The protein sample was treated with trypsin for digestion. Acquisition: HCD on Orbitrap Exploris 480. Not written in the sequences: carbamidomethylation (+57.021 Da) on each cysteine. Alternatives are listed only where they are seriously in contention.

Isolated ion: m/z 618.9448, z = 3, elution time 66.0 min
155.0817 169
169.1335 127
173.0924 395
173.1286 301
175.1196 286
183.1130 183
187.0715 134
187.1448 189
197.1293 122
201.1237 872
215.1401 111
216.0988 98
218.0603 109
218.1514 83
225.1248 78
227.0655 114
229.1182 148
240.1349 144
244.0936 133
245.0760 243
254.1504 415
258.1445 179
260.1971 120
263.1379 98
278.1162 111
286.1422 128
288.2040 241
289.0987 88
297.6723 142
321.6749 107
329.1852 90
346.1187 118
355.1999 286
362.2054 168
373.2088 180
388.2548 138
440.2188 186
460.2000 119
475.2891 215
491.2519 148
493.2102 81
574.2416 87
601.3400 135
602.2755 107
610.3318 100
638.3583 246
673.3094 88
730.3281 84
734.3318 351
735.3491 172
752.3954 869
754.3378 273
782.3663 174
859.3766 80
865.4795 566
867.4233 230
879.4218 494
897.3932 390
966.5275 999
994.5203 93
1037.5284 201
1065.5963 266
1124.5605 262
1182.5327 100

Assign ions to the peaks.
362.2054 (y3), 491.2519 (y4), 734.3318 (y6), 897.3932 (y7), 1182.5327 (y10), 229.1182 (b2), 286.1422 (b3), 574.2416 (b5), 673.3094 (b6), 730.3281 (b7), 859.3766 (b8), 173.0924 (y3-NH3^2+), 602.2755 (y5-H2O), 201.1237 (a2), 258.1445 (a3), 346.1187 (internal GCQ)

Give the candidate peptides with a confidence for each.
DLGCQVGEVYNEESQK
ID confidence: 99%

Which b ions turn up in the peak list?
b2, b3, b5, b6, b7 and b8.

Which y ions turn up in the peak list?
y3, y4, y6, y7 and y10.